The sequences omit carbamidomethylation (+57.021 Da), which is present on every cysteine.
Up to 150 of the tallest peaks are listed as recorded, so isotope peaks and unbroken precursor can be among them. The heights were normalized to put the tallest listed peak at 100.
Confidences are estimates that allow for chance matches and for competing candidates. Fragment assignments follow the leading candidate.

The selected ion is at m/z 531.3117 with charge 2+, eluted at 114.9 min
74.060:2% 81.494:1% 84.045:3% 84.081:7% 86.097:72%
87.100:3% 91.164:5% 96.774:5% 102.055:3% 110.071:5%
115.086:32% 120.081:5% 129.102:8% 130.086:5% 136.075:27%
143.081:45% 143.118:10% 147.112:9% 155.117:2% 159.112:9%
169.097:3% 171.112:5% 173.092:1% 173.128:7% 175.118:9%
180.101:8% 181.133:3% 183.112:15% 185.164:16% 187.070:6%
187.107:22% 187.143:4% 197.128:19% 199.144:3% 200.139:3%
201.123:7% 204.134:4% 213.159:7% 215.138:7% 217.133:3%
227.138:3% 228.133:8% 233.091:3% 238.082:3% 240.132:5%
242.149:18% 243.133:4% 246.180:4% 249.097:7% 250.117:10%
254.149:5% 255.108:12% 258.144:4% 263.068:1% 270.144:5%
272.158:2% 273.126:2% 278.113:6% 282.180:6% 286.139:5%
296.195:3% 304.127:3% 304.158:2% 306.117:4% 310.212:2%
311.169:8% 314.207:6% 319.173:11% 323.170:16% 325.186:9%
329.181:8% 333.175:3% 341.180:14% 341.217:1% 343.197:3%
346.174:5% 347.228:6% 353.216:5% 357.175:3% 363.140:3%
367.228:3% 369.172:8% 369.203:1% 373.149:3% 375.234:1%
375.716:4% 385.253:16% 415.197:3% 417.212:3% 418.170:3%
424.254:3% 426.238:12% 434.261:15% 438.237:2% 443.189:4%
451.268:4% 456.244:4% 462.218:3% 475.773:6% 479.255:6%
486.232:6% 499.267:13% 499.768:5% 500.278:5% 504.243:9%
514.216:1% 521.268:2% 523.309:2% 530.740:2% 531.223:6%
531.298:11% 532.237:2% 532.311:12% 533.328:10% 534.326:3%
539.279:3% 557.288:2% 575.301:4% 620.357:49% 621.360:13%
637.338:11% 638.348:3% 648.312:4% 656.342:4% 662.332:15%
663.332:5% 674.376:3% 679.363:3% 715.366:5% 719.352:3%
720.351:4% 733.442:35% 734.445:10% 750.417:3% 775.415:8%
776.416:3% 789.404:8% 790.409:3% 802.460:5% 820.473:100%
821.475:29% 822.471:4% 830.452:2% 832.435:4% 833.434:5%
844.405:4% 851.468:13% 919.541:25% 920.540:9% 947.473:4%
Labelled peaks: y1 = 147.112, y2 = 246.180, y3 = 347.228, y4 = 434.261, y5 = 533.328, y6 = 620.357, y7 = 733.442, y7^2 = 367.228, y8 = 820.473, y9 = 919.541, b2 = 143.081, b3 = 242.149, b4 = 329.181, y1-H2O = 129.102, y1-NH3 = 130.086, y8-H2O = 802.460, y9-H2O^2 = 451.268, b4-H2O = 311.169, b5-H2O = 424.254, a2 = 115.086, AV-CO internal = 143.118, VS-CO internal = 159.112, VS-H2O internal = 169.097, AV internal = 171.112, SL-CO internal = 173.128, SL-H2O internal = 183.112, VS internal = 187.107, SL internal = 201.123, AVS-H2O internal = 240.132, AVS internal = 258.144, imm. T = 74.060, imm. K-NH3 = 84.081, imm. L/I = 86.097, imm. L/I 13C = 87.100, y5 13C = 534.326, y6 13C = 621.360, y7 13C = 734.445, y8 13C = 821.475, y9 13C = 920.540
ID: AAVSLSVSTVK (99%)
PTMs: none
Chemical formula: C46H84N12O16
Theoretical neutral mass: 1060.6128 Da
Error: -3.7 ppm
Share of listed intensity explained: 51%
Precursor neutral mass: 1060.609 Da

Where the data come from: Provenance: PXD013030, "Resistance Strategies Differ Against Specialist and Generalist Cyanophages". Recorded for this sample: organism: Synechococcus; treatment: cyanophage infection. Peptides were generated by digestion with trypsin. Peptides were fragmented with HCD and the spectra were recorded on Q Exactive.